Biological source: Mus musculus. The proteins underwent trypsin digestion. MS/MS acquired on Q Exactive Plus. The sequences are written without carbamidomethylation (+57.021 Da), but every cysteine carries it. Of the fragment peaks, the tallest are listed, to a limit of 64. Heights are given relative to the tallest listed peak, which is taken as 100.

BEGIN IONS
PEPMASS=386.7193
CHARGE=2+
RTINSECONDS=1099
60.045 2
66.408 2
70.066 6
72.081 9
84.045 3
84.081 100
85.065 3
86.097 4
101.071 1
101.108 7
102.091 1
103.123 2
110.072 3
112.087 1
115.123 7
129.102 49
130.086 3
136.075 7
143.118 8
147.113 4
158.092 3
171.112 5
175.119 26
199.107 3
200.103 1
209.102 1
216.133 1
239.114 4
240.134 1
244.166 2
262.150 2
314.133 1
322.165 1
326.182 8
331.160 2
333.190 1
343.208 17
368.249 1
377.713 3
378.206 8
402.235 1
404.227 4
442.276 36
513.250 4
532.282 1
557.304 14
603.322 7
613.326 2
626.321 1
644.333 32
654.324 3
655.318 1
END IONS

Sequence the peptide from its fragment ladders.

Taking the precursor at m/z 386.7193 with its charge of 2+, we get a neutral mass of 771.424 Da.

With water plus a proton (19.018) as the starting point, the y ladder from the C-terminus reads:
y1 175.119: +156.101 = R
y3 343.208: +168.089 = a gap that may be A + P (this step gives no order)
y4 442.276: +99.068 = V
y5 557.304: +115.028 = D
y6 644.333: +87.029 = S
Spacing between the final y ion and MH+: 128.10 = K

The b-ion series, read from the N-terminus, with a start of 1.007 (one proton):
b2 216.133: +215.126 = a gap that may be K + S (this step gives no order)
b3 331.160: +115.027 = D

These singly charged ions give only part of the sequence: KSDV[168.089]R.

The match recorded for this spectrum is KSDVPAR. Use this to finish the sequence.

The gap of 168.089 is PA, calculated 168.090.
Peptide mass: 771.424 Da (calculated).

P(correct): 0.98
Marked peaks: imm S at 60.045 | imm P at 70.066 | imm V at 72.081 | imm K-NH3 at 84.081 | a1 at 101.108 | imm R-NH3 at 112.087 | y1-NH3 at 158.092 | y1 at 175.119 | b2-NH3 at 199.107 | b2 at 216.133 | b3-NH3 at 314.133 | y3-NH3 at 326.182 | b3 at 331.160 | y3 at 343.208 | prec-H2O++ at 377.713 | prec-NH3++ at 378.206 | y4 at 442.276 | y5 at 557.304 | y6-H2O at 626.321 | y6 at 644.333